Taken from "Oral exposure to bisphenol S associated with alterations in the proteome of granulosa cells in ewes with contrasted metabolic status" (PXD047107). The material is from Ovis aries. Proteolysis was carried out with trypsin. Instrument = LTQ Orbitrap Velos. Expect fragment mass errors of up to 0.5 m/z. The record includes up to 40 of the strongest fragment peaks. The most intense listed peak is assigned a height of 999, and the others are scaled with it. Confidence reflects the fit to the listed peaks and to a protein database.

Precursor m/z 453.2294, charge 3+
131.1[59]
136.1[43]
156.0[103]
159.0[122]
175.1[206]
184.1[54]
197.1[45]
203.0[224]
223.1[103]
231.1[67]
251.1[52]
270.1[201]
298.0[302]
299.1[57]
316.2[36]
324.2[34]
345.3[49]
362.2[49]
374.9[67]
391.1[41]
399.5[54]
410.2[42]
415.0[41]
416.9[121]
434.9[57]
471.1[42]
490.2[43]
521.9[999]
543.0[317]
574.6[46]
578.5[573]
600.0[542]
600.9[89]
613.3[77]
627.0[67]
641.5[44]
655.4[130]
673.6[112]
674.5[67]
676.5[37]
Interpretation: DSLFNYQKTNK
Match probability: 99%
Close rivals: none found
Mods: none
Molecular formula: C60H92N16O20
Calculated mass: 1356.6674 Da
Precursor mass error: -0.7 ppm
Matched intensity: 46%
Bonds covered: 4 of 10
Ions assigned:
m/z 521.9: y8 2+
m/z 578.5: y9 2+
m/z 298.0: b3-H2O
m/z 203.0: b2
m/z 175.1: a2
m/z 434.9: b7 2+
m/z 362.2: y3
m/z 136.1: immonium Y
m/z 316.2: b3